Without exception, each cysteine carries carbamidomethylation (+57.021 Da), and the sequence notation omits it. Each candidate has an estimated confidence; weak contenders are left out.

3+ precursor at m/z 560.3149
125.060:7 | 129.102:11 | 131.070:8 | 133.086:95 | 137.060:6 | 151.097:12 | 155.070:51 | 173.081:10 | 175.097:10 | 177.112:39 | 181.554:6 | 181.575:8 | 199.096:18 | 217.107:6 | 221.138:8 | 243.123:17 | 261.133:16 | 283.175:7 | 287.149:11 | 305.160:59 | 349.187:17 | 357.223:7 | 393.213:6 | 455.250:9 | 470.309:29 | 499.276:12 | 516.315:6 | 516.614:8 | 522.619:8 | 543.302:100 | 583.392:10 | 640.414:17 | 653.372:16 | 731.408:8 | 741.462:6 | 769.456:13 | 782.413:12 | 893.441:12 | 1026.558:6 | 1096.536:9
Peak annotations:
y(4): 516.315
y(5) +H: 653.372
y(6) +E: 782.413
y(9) +GEQ: 1096.536
b(3) +RTV: 357.223
b(4) +I: 470.309
b(5) +I: 583.392
b(6) +G: 640.414
b(7) +E: 769.456
b(9) +QE: 1026.558
y(7)-NH3: 893.441
a(7): 741.462
Ranking:
#1 RTVIIGEQEHRIDL 99%
Calculated monoisotopic mass: 1677.9162 Da
Precursor mass error: +4.0 ppm
Backbone bonds with an ion: 8 of 13
Taxon: Homo sapiens
Precursor neutral mass: 1677.923 Da

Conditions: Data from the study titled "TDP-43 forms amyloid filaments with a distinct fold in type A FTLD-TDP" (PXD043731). In terms of species, the sample is from Homo sapiens. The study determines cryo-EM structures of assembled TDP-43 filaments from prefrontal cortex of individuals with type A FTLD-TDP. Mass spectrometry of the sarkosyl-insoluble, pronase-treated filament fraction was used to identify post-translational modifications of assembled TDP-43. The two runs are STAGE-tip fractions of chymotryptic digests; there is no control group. Digested with chymotrypsin. Instrument: Orbitrap Eclipse (fragmentation by HCD).